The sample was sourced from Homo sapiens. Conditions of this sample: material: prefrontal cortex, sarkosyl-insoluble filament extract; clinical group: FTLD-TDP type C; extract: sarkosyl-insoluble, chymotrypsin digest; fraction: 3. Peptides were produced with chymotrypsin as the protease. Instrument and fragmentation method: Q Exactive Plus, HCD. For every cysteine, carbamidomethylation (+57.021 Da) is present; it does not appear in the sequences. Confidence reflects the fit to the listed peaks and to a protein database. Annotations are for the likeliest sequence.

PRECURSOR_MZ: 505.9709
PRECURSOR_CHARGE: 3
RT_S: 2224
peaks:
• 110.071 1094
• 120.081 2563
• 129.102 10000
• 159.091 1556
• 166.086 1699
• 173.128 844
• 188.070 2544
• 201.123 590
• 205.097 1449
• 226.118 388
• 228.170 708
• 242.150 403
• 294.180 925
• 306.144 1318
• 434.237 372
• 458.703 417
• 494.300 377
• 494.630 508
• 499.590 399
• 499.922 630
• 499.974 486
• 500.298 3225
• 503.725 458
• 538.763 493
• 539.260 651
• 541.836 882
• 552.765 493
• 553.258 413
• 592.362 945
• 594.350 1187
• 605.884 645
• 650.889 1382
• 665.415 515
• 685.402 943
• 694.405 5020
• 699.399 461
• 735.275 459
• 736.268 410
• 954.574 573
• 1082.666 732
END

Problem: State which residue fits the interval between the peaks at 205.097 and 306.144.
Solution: They sit 101.047 apart, and that matches threonine (T) (residue mass 101.048).

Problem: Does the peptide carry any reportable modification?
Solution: No modifications to list.

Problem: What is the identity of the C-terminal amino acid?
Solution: W, tryptophan.

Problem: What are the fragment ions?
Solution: 159.091 [W immonium]; 173.128 [internal-SI-CO]; 201.123 [internal-SI]; 205.097 [y1]; 228.170 [internal-VK]; 242.150 [internal-LQ]; 306.144 [y2]; 434.237 [y3]; 500.298 [p-NH3 3+]; 541.836 [b9 2+]; 594.350 [y9 2+]; 605.884 [b10 2+]; 650.889 [y10 2+]; 685.402 [y11-H2O 2+]; 694.405 [y11 2+]; 699.399 [b6]; 954.574 [b8]; 1082.666 [b9]

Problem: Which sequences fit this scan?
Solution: KSILQERVKKTW (almost certain, 99%)

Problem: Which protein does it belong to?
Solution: X-ray repair cross-complementing protein 5 (XRCC5, P13010), residues 265 to 276.

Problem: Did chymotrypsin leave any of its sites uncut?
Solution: 1 altogether: after L4.

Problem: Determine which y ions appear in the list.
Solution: y1, y2, y3, y9, y10 and y11.

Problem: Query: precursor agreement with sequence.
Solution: Against the calculated m/z of 505.9717, the error is -1.6 ppm.